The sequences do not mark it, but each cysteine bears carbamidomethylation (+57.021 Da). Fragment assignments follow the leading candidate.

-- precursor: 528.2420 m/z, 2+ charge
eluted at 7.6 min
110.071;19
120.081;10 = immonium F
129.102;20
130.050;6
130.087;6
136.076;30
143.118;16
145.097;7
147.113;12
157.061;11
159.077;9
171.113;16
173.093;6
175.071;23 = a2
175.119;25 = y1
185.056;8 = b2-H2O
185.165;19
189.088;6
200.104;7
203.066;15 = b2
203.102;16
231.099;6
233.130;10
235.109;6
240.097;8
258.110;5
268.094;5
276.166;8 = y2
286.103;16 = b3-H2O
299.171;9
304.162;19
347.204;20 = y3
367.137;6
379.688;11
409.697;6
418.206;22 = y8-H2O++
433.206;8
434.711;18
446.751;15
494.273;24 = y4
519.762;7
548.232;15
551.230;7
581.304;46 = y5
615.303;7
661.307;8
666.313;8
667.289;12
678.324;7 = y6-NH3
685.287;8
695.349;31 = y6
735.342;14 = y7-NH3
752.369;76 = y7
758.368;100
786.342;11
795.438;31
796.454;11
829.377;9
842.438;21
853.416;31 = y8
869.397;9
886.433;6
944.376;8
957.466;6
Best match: DSTGNSFATR - firm, 99%
PTMs: none | Chemical formula: C42H66N14O18 | Error: +1.4 ppm | Intensity explained: 38% | Order not fixed by the main ion series: D1-S2

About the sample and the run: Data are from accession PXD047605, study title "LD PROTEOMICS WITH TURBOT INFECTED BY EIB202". The biological source of the sample is Scophthalmus maximus. The sample: material: liver lipid droplets; time: 48 hours post-injection; treatment: PBS injection (control). Protease for the digest: trypsin. Mass spectrometer Q Exactive HF, fragmentation HCD.